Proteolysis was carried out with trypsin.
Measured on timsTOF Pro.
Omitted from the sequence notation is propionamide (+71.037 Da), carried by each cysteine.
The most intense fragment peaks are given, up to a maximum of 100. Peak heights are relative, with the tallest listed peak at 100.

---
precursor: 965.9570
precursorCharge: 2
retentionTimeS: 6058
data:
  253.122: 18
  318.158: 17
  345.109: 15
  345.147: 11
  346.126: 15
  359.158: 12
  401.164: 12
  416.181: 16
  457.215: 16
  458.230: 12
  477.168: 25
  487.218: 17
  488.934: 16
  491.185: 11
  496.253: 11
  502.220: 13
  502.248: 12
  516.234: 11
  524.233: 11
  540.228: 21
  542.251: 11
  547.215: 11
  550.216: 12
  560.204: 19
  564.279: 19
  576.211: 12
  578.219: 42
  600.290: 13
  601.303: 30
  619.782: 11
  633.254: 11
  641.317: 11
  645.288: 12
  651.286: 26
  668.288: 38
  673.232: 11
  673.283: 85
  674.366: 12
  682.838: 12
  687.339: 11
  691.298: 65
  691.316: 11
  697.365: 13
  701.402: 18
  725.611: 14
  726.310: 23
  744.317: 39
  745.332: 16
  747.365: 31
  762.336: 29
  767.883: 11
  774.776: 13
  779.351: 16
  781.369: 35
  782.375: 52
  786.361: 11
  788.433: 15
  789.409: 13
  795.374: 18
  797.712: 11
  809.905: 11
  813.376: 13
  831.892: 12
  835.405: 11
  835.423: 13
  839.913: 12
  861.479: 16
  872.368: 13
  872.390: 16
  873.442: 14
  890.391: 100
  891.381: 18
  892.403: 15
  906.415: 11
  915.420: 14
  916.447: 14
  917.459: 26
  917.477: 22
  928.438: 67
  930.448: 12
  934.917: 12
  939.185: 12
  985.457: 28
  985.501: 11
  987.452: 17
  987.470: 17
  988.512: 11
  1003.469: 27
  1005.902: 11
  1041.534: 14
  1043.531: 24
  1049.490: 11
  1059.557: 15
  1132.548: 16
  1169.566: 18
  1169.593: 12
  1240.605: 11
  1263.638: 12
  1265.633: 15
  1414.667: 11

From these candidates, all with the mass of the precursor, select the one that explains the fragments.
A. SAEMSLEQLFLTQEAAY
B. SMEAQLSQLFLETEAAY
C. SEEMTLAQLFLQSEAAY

Answer C: SEEMTLAQLFLQSEAAY. Count of matched b and y ions: 2 for A, 2 for B and 16 for C.

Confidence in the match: 0.99
Annotated peaks: y2 +AY = 253.122 | y5 +SEA = 540.228 | y6 +Q = 668.288 | y7 +L = 781.369 | y8 +F = 928.438 | y9 +L = 1041.534 | y10 +Q = 1169.593 | y11 +A = 1240.605 | b3 +SEE = 346.126 | b4 +M = 477.168 | b5 +T = 578.219 | b6 +L = 691.298 | b7 +A = 762.336 | b8 +Q = 890.391 | b9 +L = 1003.469 | b11 +FL = 1263.638 | b5-H2O = 560.204 | b6-H2O = 673.283 | b7-H2O = 744.317 | b8-H2O = 872.390 | b9-H2O = 985.457 | b10-H2O = 1132.548 | a5 = 550.216 | int(SEAA) = 359.158 | int(QSEA) = 416.181 | int(EEMT) = 491.185